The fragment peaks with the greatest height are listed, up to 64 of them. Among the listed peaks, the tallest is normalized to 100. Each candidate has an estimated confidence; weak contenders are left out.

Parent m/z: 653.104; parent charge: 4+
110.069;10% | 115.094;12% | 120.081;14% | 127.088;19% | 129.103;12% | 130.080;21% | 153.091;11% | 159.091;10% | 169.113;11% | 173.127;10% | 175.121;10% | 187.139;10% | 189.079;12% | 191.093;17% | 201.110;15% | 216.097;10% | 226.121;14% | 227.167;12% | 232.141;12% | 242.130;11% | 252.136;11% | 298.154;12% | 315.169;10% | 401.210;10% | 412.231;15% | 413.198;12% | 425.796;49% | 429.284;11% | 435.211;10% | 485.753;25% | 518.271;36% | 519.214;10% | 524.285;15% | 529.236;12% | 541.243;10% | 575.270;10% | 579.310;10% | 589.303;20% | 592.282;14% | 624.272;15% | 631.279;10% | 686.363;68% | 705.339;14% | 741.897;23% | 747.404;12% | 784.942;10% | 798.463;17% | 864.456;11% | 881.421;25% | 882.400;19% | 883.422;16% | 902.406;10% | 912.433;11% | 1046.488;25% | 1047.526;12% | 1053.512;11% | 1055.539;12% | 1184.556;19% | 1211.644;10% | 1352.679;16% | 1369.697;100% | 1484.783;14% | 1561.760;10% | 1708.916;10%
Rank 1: SIVDRIREGEVDLILNTPAGSAGAR
Conf.: very likely, 90%
Other possibilities: nothing close
Modifications: none | Molecular formula: C110H189N35O38 | Calculated monoisotopic mass: 2608.3933 Da | Share of listed intensity explained: 30% | Bond coverage: 6 of 24 | Source protein: Carbamoyl phosphate synthase large chain (carB, P58939)
Peak annotations: b(12)+ (1369.697), y(8)+ (686.363), y(6)+ (518.271), b(13)++ (741.897), y(7)+ (589.303), b(12)-NH3+ (1352.679), y(10)-H2O+ (883.422), int. PAG (226.121), a(2)+ (173.127), y(1)+ (175.121), int. AGS (216.097)

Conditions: Organism: Corynebacterium glutamicum ATCC 13032. Sample conditions: strain: ATCC 13032; genotype: wild type; material: cells; medium: glucose minimal medium; time: late exponential phase; treatment: regular iron; dose: 36 µM iron. Digestion was done with trypsin. Measurements were performed with TripleTOF 6600 as the instrument.